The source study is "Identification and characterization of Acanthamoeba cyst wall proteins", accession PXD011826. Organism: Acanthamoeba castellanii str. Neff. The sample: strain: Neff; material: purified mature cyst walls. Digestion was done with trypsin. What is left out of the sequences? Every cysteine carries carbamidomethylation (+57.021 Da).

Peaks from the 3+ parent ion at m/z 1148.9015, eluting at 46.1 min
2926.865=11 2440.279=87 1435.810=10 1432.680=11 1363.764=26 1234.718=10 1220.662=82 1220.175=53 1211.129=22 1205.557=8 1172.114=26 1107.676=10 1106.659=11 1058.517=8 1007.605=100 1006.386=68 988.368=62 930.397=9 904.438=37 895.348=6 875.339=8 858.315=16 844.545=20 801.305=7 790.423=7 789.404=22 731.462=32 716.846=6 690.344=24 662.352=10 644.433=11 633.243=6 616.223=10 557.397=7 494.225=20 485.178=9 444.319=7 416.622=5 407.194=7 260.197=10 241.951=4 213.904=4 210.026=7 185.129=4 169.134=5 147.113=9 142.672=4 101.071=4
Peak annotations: 101.071 -> a1 | 147.113 -> y1 | 185.129 -> internal-LA | 260.197 -> y2 | 444.319 -> y4 | 485.178 -> b5-17 | 494.225 -> internal-PPPDS | 557.397 -> y5 | 616.223 -> b6-17 | 633.243 -> b6 | 644.433 -> y6 | 731.462 -> y7 | 801.305 -> b8-17 | 844.545 -> y8 | 858.315 -> b9-17 | 875.339 -> b9 | 988.368 -> b10-18 | 1006.386 -> b10 | 1007.605 -> y9 | 1106.659 -> y10 | 1211.129 -> y23-18^2+ | 1220.175 -> y23^2+ | 1234.718 -> y11 | 1363.764 -> y12
Top hit: QMQGGMGQGMPPPDSPVVDTAEQVYISSLALLK
Confidence in the match: probable
Formula: C149H242N38O49S3; Monoisotopic mass: 3443.6775 Da; Matched intensity: 57%; Backbone bonds with an ion: 14 of 32; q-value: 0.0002; Protein's organism: Acanthamoeba castellanii; Measured neutral mass: 3443.683 Da